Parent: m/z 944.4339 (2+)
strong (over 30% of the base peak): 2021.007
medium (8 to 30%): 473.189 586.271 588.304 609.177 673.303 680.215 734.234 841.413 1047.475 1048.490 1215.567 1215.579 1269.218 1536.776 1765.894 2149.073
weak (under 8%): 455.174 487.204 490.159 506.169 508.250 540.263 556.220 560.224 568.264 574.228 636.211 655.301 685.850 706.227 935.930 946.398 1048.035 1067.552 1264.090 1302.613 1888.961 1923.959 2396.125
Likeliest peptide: EEVDLSPAPESEVEAMR
Estimated probability: 90%
Chemical formula: C78H126N20O32S | Monoisotopic mass: 1886.8568 Da | Precursor mass error: -1.9 ppm | Explained intensity: 22% | Bond coverage: 4 of 16 | From protein: Protein AAR2 homolog (AAR2, Q9Y312) | Residues: 96-112 | Protein's organism: Homo sapiens | Precursor neutral mass: 1886.853 Da | Order not shown by the fragments: E1-D4, P7-A8, P9-R17
Annotation: 1047.475 (y9); 1215.567 (y11); 473.189 (b4); 586.271 (b5); 673.303 (b6); 455.174 (b4-H2O); 568.264 (b5-H2O); 935.930 (precursor-NH3^2)

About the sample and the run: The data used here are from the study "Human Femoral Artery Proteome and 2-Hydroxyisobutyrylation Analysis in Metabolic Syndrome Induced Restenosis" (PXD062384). In terms of species, the sample is from Homo sapiens. Proteins were cut into peptides with trypsin. Which instrument? timsTOF Pro. Where isotope peaks gave a fragment's charge, it was converted to its singly charged m/z.